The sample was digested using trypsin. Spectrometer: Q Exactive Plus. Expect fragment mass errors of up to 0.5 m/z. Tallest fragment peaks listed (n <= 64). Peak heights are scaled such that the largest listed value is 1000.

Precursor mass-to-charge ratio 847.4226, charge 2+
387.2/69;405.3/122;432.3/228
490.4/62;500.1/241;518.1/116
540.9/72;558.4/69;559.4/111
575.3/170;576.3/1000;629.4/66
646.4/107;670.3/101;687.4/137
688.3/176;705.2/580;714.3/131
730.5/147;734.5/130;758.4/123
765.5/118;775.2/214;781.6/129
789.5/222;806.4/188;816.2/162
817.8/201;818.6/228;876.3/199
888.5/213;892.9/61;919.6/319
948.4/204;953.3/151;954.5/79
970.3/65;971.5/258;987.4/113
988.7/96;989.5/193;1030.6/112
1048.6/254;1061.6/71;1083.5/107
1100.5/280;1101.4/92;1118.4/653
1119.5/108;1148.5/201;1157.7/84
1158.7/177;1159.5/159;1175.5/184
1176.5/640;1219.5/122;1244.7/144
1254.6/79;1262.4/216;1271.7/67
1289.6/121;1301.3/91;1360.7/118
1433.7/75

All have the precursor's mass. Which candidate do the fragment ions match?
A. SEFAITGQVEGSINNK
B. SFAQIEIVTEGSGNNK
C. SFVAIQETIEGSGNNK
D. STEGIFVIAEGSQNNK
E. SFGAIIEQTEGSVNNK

(C)
The matched b and y ions number 4 for A, 12 for B, 20 for C, 2 for D and 2 for E.

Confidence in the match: high
Fragment assignments: 576.3: y6, 1118.4: b10, 1176.5: y11, 705.2: y7, 919.6: y9, 1100.5: b10-18, 971.5: b9-18, 1048.6: y10, 500.1: b5-18, 432.3: y4, 1262.4: b12, 775.2: b7, 876.3: b8, 989.5: b9, 1175.5: b11, 688.3: y7-17, 730.5: y14^2+, 1244.7: b12-18, 758.4: b7-17, 405.3: b4, 1289.6: y12, 1360.7: y13, 518.1: b5, 1119.5: b10 iso1, 646.4: b6, 1101.4: b10-18 iso1, 1433.7: b14, 387.2: b4-18, 558.4: y6-18, 1271.7: y12-18, 629.4: b6-17, 490.4: a5